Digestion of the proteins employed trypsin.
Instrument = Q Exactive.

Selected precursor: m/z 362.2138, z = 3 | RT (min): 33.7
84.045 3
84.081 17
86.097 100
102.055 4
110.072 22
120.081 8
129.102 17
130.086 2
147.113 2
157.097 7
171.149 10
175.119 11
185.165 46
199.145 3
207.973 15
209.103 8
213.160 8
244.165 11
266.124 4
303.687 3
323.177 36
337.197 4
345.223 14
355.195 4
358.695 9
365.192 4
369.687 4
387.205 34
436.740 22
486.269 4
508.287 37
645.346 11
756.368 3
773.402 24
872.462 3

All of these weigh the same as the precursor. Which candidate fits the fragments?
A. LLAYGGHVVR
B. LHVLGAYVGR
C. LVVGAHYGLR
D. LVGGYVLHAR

Choose C, LVVGAHYGLR. Series b and y, matched ions: 2 for A, 2 for B, 11 for C and 5 for D.

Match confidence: 0.99
Peak labels: 86.097 [Imm-L/I], 110.072 [Imm-H], 129.102 [int(VG-CO)], 157.097 [int(VG)], 171.149 [int(VV-CO)], 175.119 [y1], 185.165 [a2], 199.145 [int(VV)], 209.103 [int(AH)], 213.160 [b2], 266.124 [int(GAH)], 323.177 [y5^2], 345.223 [y3], 358.695 [y6^2], 365.192 [int(VGAH)], 387.205 [y7^2], 436.740 [y8^2], 486.269 [y9^2], 508.287 [y4], 645.346 [y5], 773.402 [y7]